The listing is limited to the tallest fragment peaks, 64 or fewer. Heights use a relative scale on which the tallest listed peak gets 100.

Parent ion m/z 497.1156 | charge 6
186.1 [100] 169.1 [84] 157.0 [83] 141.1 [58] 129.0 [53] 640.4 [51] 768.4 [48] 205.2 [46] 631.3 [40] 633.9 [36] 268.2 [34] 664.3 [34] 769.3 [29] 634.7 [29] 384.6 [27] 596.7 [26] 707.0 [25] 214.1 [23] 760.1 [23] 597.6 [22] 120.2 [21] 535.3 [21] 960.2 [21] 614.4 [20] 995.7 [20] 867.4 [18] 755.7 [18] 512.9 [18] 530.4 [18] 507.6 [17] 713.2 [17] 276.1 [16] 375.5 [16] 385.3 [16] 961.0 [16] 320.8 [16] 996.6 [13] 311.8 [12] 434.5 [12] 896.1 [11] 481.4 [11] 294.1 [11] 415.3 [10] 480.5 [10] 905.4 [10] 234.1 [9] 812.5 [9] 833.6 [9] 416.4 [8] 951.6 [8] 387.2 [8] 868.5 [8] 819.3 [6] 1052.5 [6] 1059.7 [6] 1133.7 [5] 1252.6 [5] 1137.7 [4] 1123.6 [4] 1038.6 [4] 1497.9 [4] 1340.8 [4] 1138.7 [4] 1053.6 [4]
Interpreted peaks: 530.4 -> y4 | 631.3 -> y5 | 768.4 -> y6 | 867.4 -> y7 | 434.5 -> y7++ | 1340.8 -> y11 | 960.2 -> y16++ | 640.4 -> y16+++ | 995.7 -> y17++ | 664.3 -> y17+++ | 707.0 -> y18+++ | 755.7 -> y19+++ | 812.5 -> y21+++ | 214.1 -> b2 | 819.3 -> b15++ | 129.0 -> y1-H2O | 1252.6 -> b12-NH3 | 186.1 -> a2 | 713.2 -> b7 or b13++ | 120.2 -> imm F | 769.3 -> y6 13C | 868.5 -> y7 13C
Top hit: NVTMPAVFKAPIRPDIVNFVHTNLRK, probability 0.99
PTMs: none; Elemental formula: C136H221N39O34S; Calculated mass: 2976.6484 Da; Mass error: +0.5 ppm; Cleavages seen: 11 of 25; Source protein: Large ribosomal subunit protein uL4B (rpl4-b, P02385); Residues the ladder does not order: N1-V2, T3-P5, A6-V7, P11-D15, I16-F19, N23-K26

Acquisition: Organism of origin: Xenopus laevis. The sample: material: egg extract; extract: biotinylated H3.3 N-terminal tail peptide pull-down, streptavidin beads. Digestion protease: trypsin. Spectra from Orbitrap Fusion, fragmentation method HCD. Fragment m/z values are accurate only to about 0.5.